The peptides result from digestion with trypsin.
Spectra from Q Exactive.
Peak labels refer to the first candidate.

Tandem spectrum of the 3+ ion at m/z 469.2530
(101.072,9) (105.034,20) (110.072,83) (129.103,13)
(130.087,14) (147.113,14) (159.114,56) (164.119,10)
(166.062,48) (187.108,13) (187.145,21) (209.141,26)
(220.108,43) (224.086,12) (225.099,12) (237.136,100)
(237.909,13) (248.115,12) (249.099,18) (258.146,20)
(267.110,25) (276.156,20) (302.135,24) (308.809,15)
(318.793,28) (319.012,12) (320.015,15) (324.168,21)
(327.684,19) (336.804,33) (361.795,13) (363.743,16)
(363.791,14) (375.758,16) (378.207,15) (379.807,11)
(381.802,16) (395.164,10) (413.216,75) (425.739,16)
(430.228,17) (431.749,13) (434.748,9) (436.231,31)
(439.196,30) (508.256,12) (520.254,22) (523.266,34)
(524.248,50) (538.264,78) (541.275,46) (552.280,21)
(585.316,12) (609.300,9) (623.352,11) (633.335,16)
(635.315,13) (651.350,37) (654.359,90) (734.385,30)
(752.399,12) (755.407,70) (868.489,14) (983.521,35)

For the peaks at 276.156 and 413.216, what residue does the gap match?
Observed 137.060, residue mass 137.059, matched to histidine (H).

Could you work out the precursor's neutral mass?
Multiplying (m/z − 1.00728) by 3 gives a neutral mass of 1404.737 Da.

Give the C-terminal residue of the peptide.
The residue is lysine (K).

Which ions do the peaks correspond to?
147.113: y1 | 276.156: y2 | 413.216: y3 | 541.275: y4 | 654.359: y5 | 327.684: y5++ | 755.407: y6 | 378.207: y6++ | 868.489: y7 | 434.748: y7++ | 983.521: y8 | 585.316: y10++ | 436.231: y11+++ | 237.136: b2 | 324.168: b3 | 538.264: b5 | 651.350: b6 | 752.399: b7 | 129.103: y1-H2O | 130.087: y1-NH3 | 258.146: y2-H2O | 523.266: y4-H2O | 524.248: y4-NH3 | 520.254: b5-H2O | 633.335: b6-H2O | 734.385: b7-H2O | 209.141: a2 | 623.352: a6 | 159.114: SV-CO internal | 187.108: SV internal | 225.099: HS internal | 249.099: HE-H2O internal | 267.110: HE internal | 302.135: SVD internal | 439.196: HSVD internal | 508.256: LQHE internal | 101.072: Imm-Q | 110.072: Imm-H

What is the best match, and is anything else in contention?
  VHSVDLTLQHEK (99%)